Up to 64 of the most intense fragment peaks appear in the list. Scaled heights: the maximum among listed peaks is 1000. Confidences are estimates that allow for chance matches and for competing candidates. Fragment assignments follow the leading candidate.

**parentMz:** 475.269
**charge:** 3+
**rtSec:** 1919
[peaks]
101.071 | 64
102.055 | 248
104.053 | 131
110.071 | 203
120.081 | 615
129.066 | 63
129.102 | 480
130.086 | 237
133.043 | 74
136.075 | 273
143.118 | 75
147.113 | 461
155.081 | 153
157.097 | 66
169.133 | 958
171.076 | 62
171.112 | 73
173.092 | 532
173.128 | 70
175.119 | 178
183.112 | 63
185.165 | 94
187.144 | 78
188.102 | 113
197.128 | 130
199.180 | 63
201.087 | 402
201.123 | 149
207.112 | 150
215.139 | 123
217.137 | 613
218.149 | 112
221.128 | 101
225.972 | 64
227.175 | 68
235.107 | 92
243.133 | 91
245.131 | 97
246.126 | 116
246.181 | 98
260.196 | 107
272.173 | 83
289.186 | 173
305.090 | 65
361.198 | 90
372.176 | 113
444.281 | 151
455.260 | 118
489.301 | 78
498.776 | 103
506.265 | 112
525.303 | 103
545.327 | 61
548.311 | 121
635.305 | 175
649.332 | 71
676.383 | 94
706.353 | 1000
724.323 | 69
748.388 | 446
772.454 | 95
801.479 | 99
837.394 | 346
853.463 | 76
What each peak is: {"110.071": "Imm-H", "129.102": "y1-18", "130.086": "y1-17", "147.113": "y1", "188.102": "a2", "260.196": "y2", "444.281": "y4", "455.260": "y8^2", "498.776": "y9^2", "545.327": "y5", "548.311": "y10^2", "772.454": "y7"}
Sequences that fit:
1. NTIVSHNLTPSIK [0.99]
Chemical formula: C62H106N18O20 | Calculated mass: 1422.7831 Da | Matched intensity: 19% | Cleavages seen: 8 of 12 | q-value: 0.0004 | Protein: Venom prothrombin activator oscutarin-C non-catalytic subunit-like isoform X1 (LOC116301397, A0A6P8IHY9) | Order taken from the database: N1-I3, N7-L8, P10-S11

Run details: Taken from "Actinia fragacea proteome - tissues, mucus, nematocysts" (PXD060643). The sample derives from Actinia fragacea. Sample details: material: nematocysts; extract: SDT buffer protein extract, trypsin digest. The digestion used trypsin. The mass spectrometer was Q Exactive HF.